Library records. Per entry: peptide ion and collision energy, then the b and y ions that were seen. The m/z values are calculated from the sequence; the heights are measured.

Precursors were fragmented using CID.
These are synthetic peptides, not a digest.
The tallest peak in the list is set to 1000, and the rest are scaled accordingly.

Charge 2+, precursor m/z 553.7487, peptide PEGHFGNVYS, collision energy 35
501.23;1000 = b9++, 838.38;510 = b8, 419.70;430 = b8++, 539.25;230 = y5, 269.11;200 = y2,
440.70;200 = y8++, 482.22;110 = y4, 412.19;90 = y7++, 568.25;90 = b5, 739.32;90 = b7,
421.18;80 = b4, 686.31;80 = y6, 370.16;70 = b7++, 505.22;70 = y9++, 227.10;40 = b2,
368.18;40 = y3, 625.27;40 = b6, 880.39;40 = y8, 1001.45;30 = b9, 313.14;20 = b6++,
1009.44;20 = y9, 284.63;10 = b5++

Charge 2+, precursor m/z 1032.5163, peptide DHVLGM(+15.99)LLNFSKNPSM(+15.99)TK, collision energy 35
975.00;1000 = y17++, 1009.51;483 = b9, 959.46;417 = b17++, 579.28;317 = y5, 1169.56;300 = y10,
1485.75;300 = b13, 895.47;283 = b8, 908.45;267 = y8, 1371.71;250 = b12, 1156.58;233 = b10,
1599.79;217 = y14, 693.32;200 = y6, 906.47;183 = y16++, 1055.52;167 = y9, 1282.65;167 = y11,
782.39;150 = b7, 1395.73;150 = y12, 352.16;117 = b3, 669.30;117 = b6, 821.42;117 = y7,
856.94;117 = y15++, 1712.87;100 = y15, 465.25;83 = b4, 1243.61;83 = b11, 771.89;67 = y13++,
835.42;67 = b15++, 743.38;50 = b13++, 800.40;50 = y14++, 1542.77;50 = y13, 1582.80;50 = b14,
482.23;33 = y4, 522.27;33 = b5, 1669.84;33 = b15, 395.20;17 = y3, 698.37;17 = y12++,
1811.94;17 = y16

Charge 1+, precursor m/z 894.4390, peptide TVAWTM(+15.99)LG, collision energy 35
819.41;1000 = b7, 694.32;582 = y6, 706.32;473 = b6, 623.29;345 = y5, 437.21;218 = y4,
559.29;109 = b5, 793.39;91 = y7, 336.16;36 = y3, 458.24;36 = b4

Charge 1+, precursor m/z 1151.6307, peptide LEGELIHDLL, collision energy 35
1020.54;1000 = b9, 907.45;590 = b8, 792.43;330 = b7, 497.27;280 = y4, 909.50;150 = y8,
610.36;80 = y5, 655.37;50 = b6, 1038.55;50 = y9, 542.28;30 = b5, 723.44;30 = y6,
429.20;10 = b4

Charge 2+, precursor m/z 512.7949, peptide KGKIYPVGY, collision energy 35
786.49;1000 = b7, 393.75;815 = b7++, 239.10;629 = y2, 435.22;556 = y4, 422.26;519 = b8++,
896.49;500 = y8, 590.37;426 = b5, 598.29;370 = y5, 182.08;296 = y1, 843.51;259 = b8,
427.30;148 = b4, 314.22;93 = b3, 687.42;93 = b6, 338.17;56 = y3, 344.21;37 = b6++,
839.47;37 = y7, 448.75;19 = y8++